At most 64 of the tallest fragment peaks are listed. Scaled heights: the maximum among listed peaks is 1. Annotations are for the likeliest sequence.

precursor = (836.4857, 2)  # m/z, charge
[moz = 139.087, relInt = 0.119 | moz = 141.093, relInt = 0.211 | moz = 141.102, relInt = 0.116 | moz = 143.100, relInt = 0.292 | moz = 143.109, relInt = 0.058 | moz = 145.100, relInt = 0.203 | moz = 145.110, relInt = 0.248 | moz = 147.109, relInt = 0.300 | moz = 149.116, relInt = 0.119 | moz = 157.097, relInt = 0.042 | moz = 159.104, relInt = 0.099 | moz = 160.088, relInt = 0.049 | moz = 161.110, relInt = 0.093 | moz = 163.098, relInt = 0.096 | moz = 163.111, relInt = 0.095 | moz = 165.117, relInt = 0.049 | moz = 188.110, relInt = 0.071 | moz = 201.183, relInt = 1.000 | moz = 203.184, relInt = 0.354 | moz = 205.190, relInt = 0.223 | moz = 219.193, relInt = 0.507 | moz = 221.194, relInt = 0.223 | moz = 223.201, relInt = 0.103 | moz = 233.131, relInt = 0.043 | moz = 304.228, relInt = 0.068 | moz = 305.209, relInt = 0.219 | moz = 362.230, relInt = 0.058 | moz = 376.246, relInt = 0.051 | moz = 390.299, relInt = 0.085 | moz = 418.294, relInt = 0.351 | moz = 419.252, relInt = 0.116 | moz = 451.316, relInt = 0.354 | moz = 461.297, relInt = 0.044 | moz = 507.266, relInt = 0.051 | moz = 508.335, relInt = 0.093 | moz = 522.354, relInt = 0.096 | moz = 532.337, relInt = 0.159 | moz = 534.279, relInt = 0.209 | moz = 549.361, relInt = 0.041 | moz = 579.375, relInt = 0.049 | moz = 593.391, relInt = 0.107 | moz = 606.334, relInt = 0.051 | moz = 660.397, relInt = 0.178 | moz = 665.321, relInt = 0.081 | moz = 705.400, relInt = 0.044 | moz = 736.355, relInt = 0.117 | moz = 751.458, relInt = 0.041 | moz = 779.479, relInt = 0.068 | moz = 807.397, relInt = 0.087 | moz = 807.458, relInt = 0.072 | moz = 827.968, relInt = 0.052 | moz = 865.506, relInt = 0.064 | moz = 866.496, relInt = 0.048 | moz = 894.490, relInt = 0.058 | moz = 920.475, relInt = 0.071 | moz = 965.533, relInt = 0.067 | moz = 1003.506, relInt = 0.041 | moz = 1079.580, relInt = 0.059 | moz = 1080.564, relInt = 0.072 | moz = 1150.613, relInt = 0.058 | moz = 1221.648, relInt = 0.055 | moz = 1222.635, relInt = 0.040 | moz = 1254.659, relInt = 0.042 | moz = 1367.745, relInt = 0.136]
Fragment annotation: 305.21 = tag ion; 390.30 = a_1; 418.29 = b_1; 451.32 = y_1; 522.35 = y_2; 532.34 = b_2; 593.39 = y_3; 660.40 = b_3; 807.46 = b_4; 827.97 = precursor-17^2+; 865.51 = y_6; 866.50 = a_5; 894.49 = b_5; 965.53 = b_6; 1079.58 = b_7; 1150.61 = b_8; 1221.65 = b_9; 1254.66 = y_9
First choice: (+304.21)-LNQFSANAAK(+304.21), 99%
Precursor error: +0.2 ppm
Explained intensity: 25%
Backbone bonds with an ion: 9 of 9
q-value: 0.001

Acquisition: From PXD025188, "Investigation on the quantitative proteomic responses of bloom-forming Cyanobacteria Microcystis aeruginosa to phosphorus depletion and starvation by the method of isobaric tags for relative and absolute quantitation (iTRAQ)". The sample comes from Microcystis aeruginosa. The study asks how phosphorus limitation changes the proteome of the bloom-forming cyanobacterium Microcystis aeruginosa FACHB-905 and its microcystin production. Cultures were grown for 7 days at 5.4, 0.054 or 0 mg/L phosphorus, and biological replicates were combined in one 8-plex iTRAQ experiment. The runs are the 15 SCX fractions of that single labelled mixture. Sample conditions: strain: FACHB-905; material: cells; medium: BG-11 with varied phosphorus; time: 7 days; mixed conditions: phosphorus 5.4 mg/L (2 replicates), 0.054 mg/L (3 replicates), 0 mg/L (3 replicates); fraction: SCX fraction 7. The enzyme used for digestion was trypsin. Recorded with HCD fragmentation (instrument: Q Exactive HF).